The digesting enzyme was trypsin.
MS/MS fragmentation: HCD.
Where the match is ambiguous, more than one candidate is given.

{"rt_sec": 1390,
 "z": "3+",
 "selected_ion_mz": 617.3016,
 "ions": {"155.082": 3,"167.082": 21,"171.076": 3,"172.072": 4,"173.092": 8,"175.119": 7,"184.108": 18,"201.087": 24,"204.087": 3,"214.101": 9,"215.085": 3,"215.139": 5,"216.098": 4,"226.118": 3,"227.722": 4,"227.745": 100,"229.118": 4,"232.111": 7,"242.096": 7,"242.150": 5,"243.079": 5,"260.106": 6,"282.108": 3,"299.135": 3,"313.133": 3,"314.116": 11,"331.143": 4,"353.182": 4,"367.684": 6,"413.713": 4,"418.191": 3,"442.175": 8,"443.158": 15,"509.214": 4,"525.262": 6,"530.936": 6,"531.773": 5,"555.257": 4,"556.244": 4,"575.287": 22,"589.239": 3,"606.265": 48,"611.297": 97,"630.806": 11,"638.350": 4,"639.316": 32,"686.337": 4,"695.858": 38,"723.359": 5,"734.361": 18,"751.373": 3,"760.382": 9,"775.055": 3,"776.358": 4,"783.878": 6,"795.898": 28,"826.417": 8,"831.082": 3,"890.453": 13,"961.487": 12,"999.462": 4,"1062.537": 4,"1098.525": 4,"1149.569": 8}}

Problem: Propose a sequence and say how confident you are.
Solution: QMAEIQSTAGVKPSC[+57.0215]SR (99%)

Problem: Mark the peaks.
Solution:
175.119 y1
509.214 y4
606.265 y5
734.361 y6
367.684 y6++
890.453 y8
961.487 y9
1062.537 y10
531.773 y10++
1149.569 y11
575.287 y11++
639.316 y12++
695.858 y13++
760.382 y14++
795.898 y15++
530.936 y15+++
260.106 b2
331.143 b3
589.239 y5-NH3
630.806 y12-NH3++
751.373 y14-H2O++
242.096 b2-H2O
243.079 b2-NH3
313.133 b3-H2O
314.116 b3-NH3
442.175 b4-H2O
443.158 b4-NH3
555.257 b5-H2O
556.244 b5-NH3
999.462 b10-H2O
1098.525 b11-H2O
232.111 a2
611.297 prec-H2O+++
155.082 internal TA-H2O
173.092 internal TA
201.087 internal AE
216.098 internal QS
242.150 internal IQ